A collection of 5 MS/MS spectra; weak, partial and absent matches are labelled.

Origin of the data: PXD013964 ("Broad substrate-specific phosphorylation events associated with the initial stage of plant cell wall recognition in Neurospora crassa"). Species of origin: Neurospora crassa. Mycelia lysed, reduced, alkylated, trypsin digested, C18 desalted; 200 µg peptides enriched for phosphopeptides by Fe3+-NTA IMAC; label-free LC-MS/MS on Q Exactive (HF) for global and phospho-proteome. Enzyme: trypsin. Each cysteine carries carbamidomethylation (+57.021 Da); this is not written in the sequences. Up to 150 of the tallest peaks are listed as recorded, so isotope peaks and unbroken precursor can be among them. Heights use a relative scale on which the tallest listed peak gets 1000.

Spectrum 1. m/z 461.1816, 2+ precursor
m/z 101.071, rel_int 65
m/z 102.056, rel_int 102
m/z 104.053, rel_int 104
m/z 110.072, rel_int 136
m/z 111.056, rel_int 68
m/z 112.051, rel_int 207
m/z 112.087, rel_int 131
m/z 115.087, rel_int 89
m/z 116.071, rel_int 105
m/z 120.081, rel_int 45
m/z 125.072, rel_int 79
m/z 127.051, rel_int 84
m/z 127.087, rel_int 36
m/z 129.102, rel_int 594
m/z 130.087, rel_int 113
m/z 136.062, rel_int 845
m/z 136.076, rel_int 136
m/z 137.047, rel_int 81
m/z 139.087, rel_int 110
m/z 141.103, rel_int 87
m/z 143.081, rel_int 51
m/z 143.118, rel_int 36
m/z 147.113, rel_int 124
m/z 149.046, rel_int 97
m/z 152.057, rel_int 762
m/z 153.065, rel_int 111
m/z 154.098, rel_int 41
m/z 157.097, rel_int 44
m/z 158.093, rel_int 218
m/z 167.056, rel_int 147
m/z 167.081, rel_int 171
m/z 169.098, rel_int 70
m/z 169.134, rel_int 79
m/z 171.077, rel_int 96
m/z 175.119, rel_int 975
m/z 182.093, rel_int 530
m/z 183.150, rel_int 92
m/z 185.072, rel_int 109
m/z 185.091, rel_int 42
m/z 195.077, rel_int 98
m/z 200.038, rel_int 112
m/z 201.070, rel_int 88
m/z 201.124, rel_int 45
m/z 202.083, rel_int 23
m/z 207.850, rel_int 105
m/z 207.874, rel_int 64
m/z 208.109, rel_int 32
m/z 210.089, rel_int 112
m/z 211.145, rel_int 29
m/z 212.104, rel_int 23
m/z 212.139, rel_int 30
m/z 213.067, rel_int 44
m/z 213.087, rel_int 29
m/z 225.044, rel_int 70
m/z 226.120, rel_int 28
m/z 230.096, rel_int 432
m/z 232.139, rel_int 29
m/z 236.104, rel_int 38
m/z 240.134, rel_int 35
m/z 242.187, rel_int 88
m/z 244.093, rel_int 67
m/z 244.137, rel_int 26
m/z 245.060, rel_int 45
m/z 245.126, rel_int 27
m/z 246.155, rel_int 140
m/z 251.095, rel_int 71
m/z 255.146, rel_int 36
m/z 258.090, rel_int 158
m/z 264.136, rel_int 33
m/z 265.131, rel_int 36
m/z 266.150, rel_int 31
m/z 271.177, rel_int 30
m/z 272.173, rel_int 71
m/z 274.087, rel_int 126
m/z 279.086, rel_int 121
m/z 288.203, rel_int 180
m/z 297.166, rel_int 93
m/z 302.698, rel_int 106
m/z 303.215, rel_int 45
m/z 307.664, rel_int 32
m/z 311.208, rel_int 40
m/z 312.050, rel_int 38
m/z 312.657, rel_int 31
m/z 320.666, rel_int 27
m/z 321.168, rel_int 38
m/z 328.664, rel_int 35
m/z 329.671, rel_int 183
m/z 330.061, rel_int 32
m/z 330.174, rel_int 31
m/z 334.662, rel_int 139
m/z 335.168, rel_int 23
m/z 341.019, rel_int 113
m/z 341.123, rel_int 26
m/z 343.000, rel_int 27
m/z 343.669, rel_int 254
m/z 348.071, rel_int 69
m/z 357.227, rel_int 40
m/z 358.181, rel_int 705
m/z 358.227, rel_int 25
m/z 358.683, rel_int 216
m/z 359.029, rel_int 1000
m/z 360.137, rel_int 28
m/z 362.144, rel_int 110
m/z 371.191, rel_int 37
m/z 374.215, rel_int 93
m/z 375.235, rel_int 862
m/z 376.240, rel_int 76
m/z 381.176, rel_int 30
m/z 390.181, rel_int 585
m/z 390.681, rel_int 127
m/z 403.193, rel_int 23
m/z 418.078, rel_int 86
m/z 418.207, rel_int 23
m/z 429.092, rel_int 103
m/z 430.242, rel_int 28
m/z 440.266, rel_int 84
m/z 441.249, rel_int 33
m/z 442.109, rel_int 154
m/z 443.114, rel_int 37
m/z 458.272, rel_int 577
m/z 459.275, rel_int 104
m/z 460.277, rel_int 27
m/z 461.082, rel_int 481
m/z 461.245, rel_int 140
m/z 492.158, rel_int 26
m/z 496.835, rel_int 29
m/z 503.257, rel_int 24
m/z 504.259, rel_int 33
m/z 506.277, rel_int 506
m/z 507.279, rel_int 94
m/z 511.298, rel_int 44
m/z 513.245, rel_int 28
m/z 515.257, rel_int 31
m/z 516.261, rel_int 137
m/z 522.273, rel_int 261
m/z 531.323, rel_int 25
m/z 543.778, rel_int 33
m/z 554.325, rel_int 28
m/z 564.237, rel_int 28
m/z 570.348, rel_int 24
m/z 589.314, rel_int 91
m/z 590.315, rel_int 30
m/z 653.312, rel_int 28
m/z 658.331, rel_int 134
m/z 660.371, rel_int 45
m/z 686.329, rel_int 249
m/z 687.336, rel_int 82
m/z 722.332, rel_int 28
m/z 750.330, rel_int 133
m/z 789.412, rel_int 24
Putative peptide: TS(ph)MM(ox)SLR
Confidence: 75%
Next best: TS(ph)M(ox)MSLR [15%]; T(ph)SM(ox)MSLR [5%]
These differ only in where the modification sits.
Assigned peaks, taking the likeliest candidate: 104.053 imm M; 112.087 imm R-NH3; 158.093 y1-NH3; 171.077 b2-H3PO4; 175.119 y1; 271.177 y2-NH3; 288.203 y2; 357.227 y3-H2O; 375.235 y3; 376.240 y3 isotope; 458.272 y4-CH4SO; 459.275 y4-CH4SO isotope; 460.277 y4-CH4SO 2nd isotope; 504.259 y4-H2O; 522.273 y4; 589.314 y5-CH4SO; 590.315 y5-CH4SO isotope; 653.312 y5; 722.332 y6-H3PO4

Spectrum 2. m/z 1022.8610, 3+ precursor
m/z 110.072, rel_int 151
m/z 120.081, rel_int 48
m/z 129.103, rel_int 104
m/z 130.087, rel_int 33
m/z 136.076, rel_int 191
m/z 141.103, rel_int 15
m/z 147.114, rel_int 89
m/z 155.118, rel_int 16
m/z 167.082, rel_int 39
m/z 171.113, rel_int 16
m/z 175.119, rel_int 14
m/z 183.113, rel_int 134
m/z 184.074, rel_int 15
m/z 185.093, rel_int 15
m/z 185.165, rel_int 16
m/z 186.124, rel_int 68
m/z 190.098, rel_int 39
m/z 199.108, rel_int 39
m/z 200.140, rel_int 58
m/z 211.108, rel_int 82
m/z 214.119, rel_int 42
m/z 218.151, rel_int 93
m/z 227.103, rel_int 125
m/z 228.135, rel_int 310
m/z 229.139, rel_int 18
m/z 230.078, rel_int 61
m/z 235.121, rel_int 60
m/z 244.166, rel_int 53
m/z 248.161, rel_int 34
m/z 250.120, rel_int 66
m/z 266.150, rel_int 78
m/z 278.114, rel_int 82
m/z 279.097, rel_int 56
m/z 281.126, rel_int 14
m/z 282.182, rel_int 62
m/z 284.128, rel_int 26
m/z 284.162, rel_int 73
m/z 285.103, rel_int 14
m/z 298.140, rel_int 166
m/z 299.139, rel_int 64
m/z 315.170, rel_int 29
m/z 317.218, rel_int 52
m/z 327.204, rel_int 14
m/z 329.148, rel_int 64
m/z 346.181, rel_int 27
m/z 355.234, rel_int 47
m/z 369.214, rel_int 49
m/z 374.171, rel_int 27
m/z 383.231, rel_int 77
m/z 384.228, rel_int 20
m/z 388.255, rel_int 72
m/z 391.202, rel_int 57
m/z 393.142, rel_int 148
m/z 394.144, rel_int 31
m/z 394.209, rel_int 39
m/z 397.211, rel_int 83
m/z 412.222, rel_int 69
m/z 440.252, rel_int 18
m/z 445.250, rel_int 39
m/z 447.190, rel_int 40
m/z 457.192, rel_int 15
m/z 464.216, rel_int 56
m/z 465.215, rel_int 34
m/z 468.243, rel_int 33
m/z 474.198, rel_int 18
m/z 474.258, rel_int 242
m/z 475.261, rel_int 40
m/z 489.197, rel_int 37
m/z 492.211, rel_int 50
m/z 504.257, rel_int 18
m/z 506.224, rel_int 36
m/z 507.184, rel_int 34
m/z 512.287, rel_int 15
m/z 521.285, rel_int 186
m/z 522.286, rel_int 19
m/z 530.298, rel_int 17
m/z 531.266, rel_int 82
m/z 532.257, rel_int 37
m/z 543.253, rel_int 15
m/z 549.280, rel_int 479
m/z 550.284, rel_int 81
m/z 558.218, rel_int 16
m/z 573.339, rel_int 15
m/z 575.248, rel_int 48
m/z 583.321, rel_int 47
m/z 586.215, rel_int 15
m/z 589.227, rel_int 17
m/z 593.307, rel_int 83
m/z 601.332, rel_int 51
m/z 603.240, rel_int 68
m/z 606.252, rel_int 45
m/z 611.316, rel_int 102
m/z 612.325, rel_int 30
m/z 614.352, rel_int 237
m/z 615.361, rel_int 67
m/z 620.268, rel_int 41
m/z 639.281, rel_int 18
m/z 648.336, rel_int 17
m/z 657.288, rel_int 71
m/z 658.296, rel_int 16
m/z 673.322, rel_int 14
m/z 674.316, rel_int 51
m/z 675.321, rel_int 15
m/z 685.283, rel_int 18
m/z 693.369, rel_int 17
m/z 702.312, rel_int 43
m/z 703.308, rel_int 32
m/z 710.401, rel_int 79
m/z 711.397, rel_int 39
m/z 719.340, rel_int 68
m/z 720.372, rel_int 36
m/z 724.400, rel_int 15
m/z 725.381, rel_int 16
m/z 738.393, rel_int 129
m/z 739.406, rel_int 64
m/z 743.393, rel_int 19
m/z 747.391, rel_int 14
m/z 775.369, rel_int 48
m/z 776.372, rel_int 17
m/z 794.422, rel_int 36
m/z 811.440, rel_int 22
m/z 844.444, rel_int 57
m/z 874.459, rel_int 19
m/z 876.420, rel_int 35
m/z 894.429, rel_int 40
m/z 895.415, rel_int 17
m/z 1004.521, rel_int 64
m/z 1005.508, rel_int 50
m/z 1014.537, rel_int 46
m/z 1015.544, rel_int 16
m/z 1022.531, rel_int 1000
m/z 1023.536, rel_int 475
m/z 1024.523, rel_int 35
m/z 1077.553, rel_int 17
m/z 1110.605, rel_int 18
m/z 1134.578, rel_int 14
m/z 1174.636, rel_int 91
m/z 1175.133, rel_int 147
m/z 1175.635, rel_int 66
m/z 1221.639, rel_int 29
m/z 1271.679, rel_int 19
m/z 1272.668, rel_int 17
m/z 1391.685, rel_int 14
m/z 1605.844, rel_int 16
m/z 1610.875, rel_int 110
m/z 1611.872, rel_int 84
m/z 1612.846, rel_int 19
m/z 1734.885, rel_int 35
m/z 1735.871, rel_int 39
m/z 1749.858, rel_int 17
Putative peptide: LNYDNVPSVVFAHPEIGSIGLTEPEAVAK
Confidence: 99%
Next best: none found
Formula: C139H216N34O44; Order not fixed by the main ion series: L1-N2, P7-A12, P14-I16, G17-I19, G20-L21, P24-E25
Assigned peaks: 110.072 imm H; 120.081 imm F; 129.103 y1-H2O; 130.087 y1-NH3; 136.076 imm Y; 147.114 y1; 200.140 a2; 211.108 b2-NH3; 218.151 y2; 228.135 b2; 229.139 b2 isotope; 266.150 int(VPS-H2O); 284.162 int(VPS); 298.140 int(PEA); 317.218 y3; 329.148 int(DNV); 374.171 b3-NH3; 383.231 int(VPSV); 388.255 y4; 391.202 b3; 393.142 int(NYD); 394.144 int(NYD) isotope; 397.211 int(PEIG); 457.192 int(TEPE); 468.243 int(PEAVA); 489.197 b4-NH3; 492.211 int(YDNV); 506.224 b4; 507.184 int(NYDN); 530.298 int(PSVVF); 601.332 int(PSVVFA); 603.240 b5-NH3; 614.352 y6; 615.361 y6 isotope; 620.268 b5; 702.312 b6-NH3; 719.340 b6; 725.381 y7-H2O; 743.393 y7; 844.444 y8; 874.459 y17²⁺; 1014.537 y10; 1015.544 y10 isotope; 1024.523 y20-NH3²⁺; 1110.605 y11-NH3; 1174.636 y23²⁺; 1175.133 y23²⁺ isotope; 1175.635 y23²⁺ 2nd isotope; 1271.679 y13; 1610.875 y16; 1611.872 y16 isotope

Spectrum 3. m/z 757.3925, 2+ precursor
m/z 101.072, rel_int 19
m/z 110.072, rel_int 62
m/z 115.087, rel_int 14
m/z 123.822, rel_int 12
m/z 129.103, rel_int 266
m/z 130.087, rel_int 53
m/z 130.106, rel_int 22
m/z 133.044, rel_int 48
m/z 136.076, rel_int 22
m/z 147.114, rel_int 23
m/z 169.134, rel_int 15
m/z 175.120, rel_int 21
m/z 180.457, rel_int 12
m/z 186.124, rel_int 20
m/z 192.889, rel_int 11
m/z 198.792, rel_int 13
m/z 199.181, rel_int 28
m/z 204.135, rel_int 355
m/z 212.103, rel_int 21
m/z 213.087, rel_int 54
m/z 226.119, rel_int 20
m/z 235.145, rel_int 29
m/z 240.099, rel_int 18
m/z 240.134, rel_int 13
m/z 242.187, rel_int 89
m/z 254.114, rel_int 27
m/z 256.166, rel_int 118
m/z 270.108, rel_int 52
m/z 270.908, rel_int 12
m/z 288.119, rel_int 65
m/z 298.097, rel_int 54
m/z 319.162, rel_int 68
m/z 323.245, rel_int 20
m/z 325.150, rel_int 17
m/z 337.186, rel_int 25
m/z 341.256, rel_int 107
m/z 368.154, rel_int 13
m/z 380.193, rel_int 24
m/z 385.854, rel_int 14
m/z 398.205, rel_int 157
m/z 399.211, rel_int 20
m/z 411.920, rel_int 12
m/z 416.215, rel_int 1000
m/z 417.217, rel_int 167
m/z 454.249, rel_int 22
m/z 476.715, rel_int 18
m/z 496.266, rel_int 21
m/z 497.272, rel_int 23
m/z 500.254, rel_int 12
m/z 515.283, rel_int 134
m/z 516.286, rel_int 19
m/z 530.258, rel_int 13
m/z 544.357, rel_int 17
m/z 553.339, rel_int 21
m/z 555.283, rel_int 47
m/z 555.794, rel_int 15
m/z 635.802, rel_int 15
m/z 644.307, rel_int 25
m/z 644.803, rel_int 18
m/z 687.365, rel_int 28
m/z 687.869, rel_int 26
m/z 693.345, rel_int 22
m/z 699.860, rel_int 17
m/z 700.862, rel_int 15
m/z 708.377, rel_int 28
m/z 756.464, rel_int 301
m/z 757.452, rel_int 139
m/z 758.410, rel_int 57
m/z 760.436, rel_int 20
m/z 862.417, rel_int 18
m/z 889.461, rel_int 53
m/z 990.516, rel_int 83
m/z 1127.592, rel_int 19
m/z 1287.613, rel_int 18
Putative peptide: LLCHTESEGALRK
Confidence: 90%
Next best: none found
Formula: C63H108N20O21S; Order not fixed by the main ion series: S7-E8, G9-R12
Assigned peaks: 110.072 imm H; 129.103 y1-H2O; 130.087 y1-NH3; 130.106 y1-H2O isotope; 133.044 imm C(cam); 147.114 y1; 199.181 a2; 476.715 b8-H2O²⁺; 544.357 y5; 555.283 y10-H2O²⁺; 635.802 y11-NH3²⁺; 644.307 y11²⁺; 644.803 y11²⁺ isotope; 760.436 y7; 889.461 y8; 990.516 y9; 1127.592 y10; 1287.613 y11

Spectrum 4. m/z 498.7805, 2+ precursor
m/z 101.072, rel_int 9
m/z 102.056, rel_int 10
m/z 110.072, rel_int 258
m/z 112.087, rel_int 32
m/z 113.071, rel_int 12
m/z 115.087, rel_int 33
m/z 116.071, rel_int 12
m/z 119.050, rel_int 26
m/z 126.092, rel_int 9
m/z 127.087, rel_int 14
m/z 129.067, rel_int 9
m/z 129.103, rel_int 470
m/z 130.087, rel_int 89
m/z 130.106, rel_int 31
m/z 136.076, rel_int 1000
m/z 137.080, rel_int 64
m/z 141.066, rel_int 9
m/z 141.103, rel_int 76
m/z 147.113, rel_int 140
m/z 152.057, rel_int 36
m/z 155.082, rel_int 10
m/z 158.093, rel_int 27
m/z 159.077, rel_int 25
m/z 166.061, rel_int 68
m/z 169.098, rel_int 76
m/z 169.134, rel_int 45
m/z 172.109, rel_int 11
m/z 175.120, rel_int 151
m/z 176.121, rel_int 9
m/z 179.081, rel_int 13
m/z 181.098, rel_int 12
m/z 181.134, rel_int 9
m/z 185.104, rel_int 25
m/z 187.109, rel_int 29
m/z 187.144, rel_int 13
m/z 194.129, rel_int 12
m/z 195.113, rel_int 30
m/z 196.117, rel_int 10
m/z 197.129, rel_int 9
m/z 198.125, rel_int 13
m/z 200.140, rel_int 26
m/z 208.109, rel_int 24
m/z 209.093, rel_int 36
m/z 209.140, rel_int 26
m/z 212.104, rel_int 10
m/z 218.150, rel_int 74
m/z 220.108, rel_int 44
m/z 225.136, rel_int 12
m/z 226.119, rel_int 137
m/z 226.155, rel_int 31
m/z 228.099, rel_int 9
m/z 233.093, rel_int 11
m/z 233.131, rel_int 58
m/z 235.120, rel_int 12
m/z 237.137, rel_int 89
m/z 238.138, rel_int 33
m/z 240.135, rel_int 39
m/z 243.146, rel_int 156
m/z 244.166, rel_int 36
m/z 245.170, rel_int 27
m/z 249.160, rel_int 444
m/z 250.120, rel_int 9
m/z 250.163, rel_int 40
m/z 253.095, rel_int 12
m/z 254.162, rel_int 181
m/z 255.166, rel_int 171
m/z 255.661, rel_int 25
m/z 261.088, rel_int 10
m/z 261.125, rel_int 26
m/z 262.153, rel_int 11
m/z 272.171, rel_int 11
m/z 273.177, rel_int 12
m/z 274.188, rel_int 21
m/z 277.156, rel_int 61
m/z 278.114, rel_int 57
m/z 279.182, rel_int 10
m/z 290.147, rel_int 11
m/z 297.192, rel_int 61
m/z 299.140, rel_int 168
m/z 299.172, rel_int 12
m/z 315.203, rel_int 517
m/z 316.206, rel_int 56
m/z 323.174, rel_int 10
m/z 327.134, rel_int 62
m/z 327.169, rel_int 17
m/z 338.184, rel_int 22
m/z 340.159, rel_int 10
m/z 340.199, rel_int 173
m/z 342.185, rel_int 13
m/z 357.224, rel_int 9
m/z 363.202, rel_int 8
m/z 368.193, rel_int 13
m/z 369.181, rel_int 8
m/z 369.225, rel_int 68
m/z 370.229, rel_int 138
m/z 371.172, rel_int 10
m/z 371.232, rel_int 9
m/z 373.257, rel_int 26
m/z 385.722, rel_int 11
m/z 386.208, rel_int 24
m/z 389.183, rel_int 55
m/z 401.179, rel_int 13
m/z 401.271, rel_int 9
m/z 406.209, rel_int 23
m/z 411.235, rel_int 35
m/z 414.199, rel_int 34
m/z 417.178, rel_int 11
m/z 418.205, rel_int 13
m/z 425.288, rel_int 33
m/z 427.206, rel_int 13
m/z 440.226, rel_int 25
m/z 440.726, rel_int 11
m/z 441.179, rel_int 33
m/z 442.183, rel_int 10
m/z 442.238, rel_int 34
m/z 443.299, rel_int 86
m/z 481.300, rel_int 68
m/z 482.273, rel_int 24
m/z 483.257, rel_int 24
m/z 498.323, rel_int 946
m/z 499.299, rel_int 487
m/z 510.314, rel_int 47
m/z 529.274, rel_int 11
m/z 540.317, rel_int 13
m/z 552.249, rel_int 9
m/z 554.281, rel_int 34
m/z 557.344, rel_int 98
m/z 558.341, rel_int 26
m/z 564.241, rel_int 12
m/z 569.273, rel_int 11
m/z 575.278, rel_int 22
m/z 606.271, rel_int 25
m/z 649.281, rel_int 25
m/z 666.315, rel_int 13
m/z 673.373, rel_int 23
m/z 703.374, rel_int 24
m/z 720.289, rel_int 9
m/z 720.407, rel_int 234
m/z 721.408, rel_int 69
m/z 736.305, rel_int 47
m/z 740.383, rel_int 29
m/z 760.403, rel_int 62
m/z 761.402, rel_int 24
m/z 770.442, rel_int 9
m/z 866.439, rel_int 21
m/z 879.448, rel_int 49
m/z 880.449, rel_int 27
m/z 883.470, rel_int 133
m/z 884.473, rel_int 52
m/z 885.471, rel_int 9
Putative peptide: IYYNKPAK
Confidence: 99%
Next best: none found
Formula: C48H73N11O12; Order not fixed by the main ion series: none
Assigned peaks: 129.103 y1-H2O; 130.087 y1-NH3; 130.106 y1-H2O isotope; 136.076 imm Y; 137.080 imm Y isotope; 141.103 int(PA-CO); 147.113 y1; 169.098 int(PA); 200.140 y2-H2O; 218.150 y2; 226.155 int(KP); 243.146 int(NK); 249.160 a2; 250.120 int(YN-CO); 250.163 a2 isotope; 277.156 b2; 278.114 int(YN); 297.192 y3-H2O; 299.140 int(YY-CO); 315.203 y3; 316.206 y3 isotope; 327.134 int(YY); 340.199 int(NKP); 406.209 int(YNK); 411.235 int(NKPA); 425.288 y4-H2O; 441.179 int(YYN); 442.183 int(YYN) isotope; 442.238 y7²⁺; 443.299 y4; 540.317 y5-NH3; 557.344 y5; 569.273 int(YYNK); 703.374 y6-NH3; 720.407 y6; 721.408 y6 isotope; 866.439 y7-NH3; 883.470 y7; 884.473 y7 isotope; 885.471 y7 2nd isotope

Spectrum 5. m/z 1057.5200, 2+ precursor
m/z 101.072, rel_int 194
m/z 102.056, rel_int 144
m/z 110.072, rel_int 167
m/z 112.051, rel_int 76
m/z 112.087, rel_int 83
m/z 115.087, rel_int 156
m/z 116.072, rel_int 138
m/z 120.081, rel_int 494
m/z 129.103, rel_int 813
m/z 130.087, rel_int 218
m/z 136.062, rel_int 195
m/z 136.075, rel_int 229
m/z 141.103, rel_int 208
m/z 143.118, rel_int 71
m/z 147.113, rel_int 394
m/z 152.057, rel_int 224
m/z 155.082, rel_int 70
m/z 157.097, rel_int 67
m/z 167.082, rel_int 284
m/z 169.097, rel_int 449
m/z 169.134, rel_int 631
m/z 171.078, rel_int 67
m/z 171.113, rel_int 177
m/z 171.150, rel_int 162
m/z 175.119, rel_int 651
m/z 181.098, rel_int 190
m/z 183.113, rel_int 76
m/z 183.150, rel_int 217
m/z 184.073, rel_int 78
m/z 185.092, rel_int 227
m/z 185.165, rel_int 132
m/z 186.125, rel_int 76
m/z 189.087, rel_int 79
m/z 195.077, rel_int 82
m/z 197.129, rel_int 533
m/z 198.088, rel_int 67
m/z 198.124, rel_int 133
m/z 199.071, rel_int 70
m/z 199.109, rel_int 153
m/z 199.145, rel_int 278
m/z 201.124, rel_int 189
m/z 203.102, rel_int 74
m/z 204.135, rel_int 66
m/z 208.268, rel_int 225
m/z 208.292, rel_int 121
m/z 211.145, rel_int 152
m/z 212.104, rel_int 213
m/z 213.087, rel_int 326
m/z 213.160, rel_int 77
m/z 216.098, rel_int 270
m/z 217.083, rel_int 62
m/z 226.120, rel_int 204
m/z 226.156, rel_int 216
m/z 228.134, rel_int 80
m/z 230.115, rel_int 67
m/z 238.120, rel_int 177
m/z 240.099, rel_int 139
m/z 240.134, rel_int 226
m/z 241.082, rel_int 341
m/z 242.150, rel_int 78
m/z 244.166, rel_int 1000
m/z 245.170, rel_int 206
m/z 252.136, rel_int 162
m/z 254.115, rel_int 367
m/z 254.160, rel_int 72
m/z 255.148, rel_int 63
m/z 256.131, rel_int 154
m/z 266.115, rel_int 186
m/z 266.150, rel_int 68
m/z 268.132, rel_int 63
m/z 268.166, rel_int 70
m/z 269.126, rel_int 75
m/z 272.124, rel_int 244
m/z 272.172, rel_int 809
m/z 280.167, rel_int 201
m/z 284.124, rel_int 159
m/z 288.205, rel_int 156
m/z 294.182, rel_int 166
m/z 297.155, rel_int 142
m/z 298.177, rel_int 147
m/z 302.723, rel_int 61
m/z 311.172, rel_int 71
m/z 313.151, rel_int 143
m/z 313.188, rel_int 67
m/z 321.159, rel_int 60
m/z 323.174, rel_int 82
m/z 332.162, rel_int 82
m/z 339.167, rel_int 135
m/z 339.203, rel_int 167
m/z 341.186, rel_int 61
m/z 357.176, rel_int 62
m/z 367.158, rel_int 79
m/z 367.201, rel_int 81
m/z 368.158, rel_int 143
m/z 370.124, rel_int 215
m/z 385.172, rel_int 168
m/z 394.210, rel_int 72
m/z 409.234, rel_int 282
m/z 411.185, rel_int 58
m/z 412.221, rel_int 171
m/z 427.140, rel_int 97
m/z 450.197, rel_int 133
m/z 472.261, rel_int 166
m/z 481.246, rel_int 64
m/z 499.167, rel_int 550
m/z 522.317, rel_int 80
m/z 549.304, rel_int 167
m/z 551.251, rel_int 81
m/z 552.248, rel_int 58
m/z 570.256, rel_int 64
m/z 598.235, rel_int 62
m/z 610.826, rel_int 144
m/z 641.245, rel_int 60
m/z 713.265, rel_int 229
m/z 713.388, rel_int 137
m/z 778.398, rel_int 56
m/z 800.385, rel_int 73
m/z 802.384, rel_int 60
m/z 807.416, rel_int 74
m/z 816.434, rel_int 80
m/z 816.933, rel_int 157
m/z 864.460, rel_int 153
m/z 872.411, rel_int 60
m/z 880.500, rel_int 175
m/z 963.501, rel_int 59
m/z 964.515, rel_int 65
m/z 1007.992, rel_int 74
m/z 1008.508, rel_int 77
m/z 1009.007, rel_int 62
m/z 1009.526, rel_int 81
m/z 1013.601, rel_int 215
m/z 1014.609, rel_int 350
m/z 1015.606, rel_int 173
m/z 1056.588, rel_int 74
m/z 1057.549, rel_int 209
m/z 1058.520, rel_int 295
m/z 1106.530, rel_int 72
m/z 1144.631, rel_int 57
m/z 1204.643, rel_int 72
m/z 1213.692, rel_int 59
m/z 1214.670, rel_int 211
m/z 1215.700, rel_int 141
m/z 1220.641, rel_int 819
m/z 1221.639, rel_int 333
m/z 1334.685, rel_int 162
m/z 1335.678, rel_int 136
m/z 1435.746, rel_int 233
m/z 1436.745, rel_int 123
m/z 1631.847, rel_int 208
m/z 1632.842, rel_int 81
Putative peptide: STT(ph)LPVTNPNEGTSLLHPR
Confidence: 60%
Next best: S(ph)TTLPVTNPNEGTSLLHPR [35%]
These differ only in where the modification sits.
Assigned peaks, taking the likeliest candidate: 102.056 imm E; 110.072 imm H; 112.087 imm R-NH3; 171.078 b2-H2O; 175.119 y1; 189.087 b2; 254.160 y2-H2O; 255.148 y2-NH3; 272.124 b3-H3PO4; 272.172 y2; 409.234 y3; 522.317 y4; 610.826 y11²⁺; 807.416 y15-H2O²⁺; 816.434 y15²⁺; 816.933 y15²⁺ isotope; 864.460 y16-NH3²⁺; 880.500 y8; 1220.641 y11; 1221.639 y11 isotope; 1334.685 y12; 1335.678 y12 isotope; 1435.746 y13; 1436.745 y13 isotope; 1631.847 y15; 1632.842 y15 isotope